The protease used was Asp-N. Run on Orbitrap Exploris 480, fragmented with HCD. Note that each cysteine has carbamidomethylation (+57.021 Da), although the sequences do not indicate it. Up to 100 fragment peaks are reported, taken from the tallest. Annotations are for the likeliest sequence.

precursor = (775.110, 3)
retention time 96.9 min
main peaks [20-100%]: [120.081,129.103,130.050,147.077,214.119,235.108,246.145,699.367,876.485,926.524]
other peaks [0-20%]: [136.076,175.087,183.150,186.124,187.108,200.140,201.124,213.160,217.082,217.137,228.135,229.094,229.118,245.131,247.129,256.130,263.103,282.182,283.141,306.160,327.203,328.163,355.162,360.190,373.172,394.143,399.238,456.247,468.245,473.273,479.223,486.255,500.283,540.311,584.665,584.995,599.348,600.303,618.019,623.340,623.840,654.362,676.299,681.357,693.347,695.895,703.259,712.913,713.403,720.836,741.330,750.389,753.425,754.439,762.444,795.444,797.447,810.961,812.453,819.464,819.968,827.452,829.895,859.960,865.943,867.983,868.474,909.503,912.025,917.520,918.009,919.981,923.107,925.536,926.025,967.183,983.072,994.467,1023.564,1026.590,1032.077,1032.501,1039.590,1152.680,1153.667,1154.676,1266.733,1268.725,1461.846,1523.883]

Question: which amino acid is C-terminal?
Q (glutamine).

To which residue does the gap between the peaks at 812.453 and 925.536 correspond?
The gap equals 113.083 and corresponds to leucine or isoleucine (L/I), which has a residue mass of 113.084.

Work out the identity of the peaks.
y1 +Q 147.077 | y2 +V 246.145 | y3 +N 360.190 | y4 +L 473.273 | b3 +DEK 373.172 | b4 +I 486.255 | b5 +N 600.303 | b6 +V 699.367 | b7 +L 812.453 | b8 +L 925.536 | b9 +T 1026.590 | b10 +K 1154.676 | b11 +N 1268.725 | b13 2+ +GV 712.913 | b14 +V 1523.883 | b14 2+ 762.444 | b15 2+ +N 819.464 | b16 2+ +N 876.485 | b17 2+ +V 926.025 | b19 2+ +LN 1039.590 | y1-NH3 130.050 | y2-H2O 228.135 | y2-NH3 229.118 | y4-NH3 456.247 | b3-H2O 355.162 | b4-H2O 468.245 | b6-H2O 681.357 | b12-H2O 2+ 654.362 | b15-NH3 2+ 810.961 | b16-NH3 2+ 867.983 | b17-NH3 2+ 917.520 | a2 217.082 | NV-CO internal 186.124 | VL internal 213.160 | NV internal 214.119 | NN internal 229.094 | INV internal 327.203 | VNN internal 328.163 | KNGV internal 399.238 | b15 2+ isotope 819.968 | b17 2+ isotope 926.524

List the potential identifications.
DEKINVLLTKNGVVNNVLNVQ
ID confidence: strong, 90%

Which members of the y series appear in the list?
y1, y2, y3 and y4.

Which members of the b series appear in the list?
b3, b4, b5, b6, b7, b8, b9, b10, b11, b13, b14, b15, b16, b17 and b19.

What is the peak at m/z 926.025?
The annotation at m/z 926.025 is b17 2+, which stands for the first 17 residues (DEKINVLLTKNGVVNNV), charge 2+.